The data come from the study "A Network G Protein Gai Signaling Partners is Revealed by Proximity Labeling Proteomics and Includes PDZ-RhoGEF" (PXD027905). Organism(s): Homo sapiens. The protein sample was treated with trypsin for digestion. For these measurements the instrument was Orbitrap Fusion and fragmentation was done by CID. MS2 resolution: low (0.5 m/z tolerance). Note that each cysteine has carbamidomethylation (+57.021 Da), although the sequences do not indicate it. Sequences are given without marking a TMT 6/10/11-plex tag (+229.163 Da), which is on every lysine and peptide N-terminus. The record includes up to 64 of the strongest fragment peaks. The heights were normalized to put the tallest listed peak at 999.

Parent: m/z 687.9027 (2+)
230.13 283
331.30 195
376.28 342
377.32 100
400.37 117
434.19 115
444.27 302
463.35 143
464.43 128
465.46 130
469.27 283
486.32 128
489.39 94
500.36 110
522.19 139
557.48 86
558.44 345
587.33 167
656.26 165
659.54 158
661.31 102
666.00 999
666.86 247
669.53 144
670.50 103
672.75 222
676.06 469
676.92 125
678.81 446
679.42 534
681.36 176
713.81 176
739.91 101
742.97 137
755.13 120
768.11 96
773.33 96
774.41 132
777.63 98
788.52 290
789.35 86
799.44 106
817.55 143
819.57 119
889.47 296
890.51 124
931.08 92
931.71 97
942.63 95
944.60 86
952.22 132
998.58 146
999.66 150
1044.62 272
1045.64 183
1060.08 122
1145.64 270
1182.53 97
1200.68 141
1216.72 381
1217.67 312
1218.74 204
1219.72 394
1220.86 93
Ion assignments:
486.32,y4
587.33,y5 +T
817.55,y7 +MV
931.71,y8 +N
1044.62,y9 +L
331.30,b1 +T
444.27,b2 +L
558.44,b3 +N
788.52,b5 +MV
889.47,b6 +T
1200.68,b9 +PTL
469.27,y4-NH3
799.44,y7-H2O
678.81,parent-H2O^2+
789.35,b5 13C
890.51,b6 13C
1045.64,y9 13C
Proposed peptide: TLNMVTPTLR, 0.99
PTMs: only the fixed ones
Chemical formula: C57[13C]4H108N15[15N]O17S
Calculated monoisotopic mass: 1373.7904 Da
Error: +0.4 ppm
Bond coverage: 6 of 9
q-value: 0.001
Protein: Receptor-type tyrosine-protein phosphatase mu (PTPRM, P28827)
Order taken from the database: M4-V5, P7-L9